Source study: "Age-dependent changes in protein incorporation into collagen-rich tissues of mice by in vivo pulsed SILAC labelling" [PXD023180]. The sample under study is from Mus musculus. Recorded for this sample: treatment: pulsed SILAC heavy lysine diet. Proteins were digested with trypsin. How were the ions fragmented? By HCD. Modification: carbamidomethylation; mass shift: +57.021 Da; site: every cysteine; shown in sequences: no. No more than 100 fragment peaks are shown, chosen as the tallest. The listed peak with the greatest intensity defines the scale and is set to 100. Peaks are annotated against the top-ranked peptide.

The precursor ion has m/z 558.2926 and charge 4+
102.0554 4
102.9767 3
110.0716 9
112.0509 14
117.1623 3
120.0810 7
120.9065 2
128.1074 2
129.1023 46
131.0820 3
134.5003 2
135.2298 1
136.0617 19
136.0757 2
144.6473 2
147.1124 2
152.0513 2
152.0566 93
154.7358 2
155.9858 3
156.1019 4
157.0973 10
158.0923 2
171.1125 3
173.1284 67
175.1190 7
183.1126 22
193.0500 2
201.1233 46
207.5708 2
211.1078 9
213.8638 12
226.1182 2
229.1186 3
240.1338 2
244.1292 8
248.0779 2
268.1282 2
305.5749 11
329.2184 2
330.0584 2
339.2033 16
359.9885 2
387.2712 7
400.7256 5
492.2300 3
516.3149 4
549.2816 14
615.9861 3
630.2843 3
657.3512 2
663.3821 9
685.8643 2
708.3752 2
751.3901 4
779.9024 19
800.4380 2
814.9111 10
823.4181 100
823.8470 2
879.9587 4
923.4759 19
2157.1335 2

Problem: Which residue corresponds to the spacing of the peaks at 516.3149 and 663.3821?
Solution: The residue mass of phenylalanine (F) is 147.0684, which matches the gap of 147.0672.

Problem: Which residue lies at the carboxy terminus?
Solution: R = arginine.

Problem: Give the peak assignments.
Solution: 102.0554 = a1, 110.0716 = imm. H, 120.0810 = imm. F, 129.1023 = VG-CO internal, 157.0973 = VG internal, 158.0923 = y1-NH3, 175.1190 = y1, 201.1233 = a2, 211.1078 = b2-H2O, 226.1182 = GVS-H2O internal, 229.1186 = b2, 244.1292 = GVS internal, 268.1282 = b3-H2O, 387.2712 = y3, 400.7256 = y6(2+), 516.3149 = y4, 549.2816 = y14(3+), 615.9861 = y16(3+), 657.3512 = y10(2+), 663.3821 = y5, 751.3901 = y12(2+), 779.9024 = y13(2+), 800.4380 = y6, 814.9111 = y14-NH3(2+), 823.4181 = y14(2+), 879.9587 = y15(2+), 923.4759 = y16(2+)

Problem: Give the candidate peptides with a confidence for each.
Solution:
1) EVGVSISGSTVREEHFEVLR [0.99]

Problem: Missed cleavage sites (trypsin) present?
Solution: Missed after R12; count 1.